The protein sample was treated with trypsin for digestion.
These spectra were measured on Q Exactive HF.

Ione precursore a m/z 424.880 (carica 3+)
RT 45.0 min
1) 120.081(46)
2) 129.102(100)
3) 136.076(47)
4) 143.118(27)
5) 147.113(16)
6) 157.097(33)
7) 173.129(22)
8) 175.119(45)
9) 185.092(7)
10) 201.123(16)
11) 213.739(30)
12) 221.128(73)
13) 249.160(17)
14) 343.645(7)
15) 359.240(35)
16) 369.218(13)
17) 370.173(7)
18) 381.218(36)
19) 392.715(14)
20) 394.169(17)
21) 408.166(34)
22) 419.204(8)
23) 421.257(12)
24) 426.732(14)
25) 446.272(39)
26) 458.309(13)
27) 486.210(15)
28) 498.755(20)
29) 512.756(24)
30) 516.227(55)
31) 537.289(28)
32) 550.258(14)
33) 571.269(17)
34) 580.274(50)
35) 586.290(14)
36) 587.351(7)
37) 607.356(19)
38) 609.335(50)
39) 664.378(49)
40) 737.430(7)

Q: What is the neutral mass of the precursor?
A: 1271.618 Da, calculated as (m/z − 1.00728) × 3.

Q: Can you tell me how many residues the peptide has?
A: Residues: 11.

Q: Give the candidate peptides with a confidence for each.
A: TFGDDKYSLAR
Est. probability: 99%

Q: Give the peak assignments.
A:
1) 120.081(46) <imm. F>
2) 129.102(100) <n/a>
3) 136.076(47) <imm. Y>
4) 143.118(27) <n/a>
5) 147.113(16) <n/a>
6) 157.097(33) <n/a>
7) 173.129(22) <n/a>
8) 175.119(45) <y1>
9) 185.092(7) <n/a>
10) 201.123(16) <n/a>
11) 213.739(30) <n/a>
12) 221.128(73) <a2>
13) 249.160(17) <n/a>
14) 343.645(7) <n/a>
15) 359.240(35) <y3>
16) 369.218(13) <y6(2+)>
17) 370.173(7) <n/a>
18) 381.218(36) <n/a>
19) 392.715(14) <n/a>
20) 394.169(17) <n/a>
21) 408.166(34) <n/a>
22) 419.204(8) <p-NH3(3+)>
23) 421.257(12) <n/a>
24) 426.732(14) <y7(2+)>
25) 446.272(39) <y4>
26) 458.309(13) <n/a>
27) 486.210(15) <n/a>
28) 498.755(20) <n/a>
29) 512.756(24) <y9(2+)>
30) 516.227(55) <n/a>
31) 537.289(28) <n/a>
32) 550.258(14) <n/a>
33) 571.269(17) <n/a>
34) 580.274(50) <n/a>
35) 586.290(14) <y10(2+)>
36) 587.351(7) <n/a>
37) 607.356(19) <n/a>
38) 609.335(50) <y5>
39) 664.378(49) <n/a>
40) 737.430(7) <y6>

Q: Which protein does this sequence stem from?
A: DIS3-like exonuclease 2 (Dis3l2, Q8CI75), residues 645 to 655.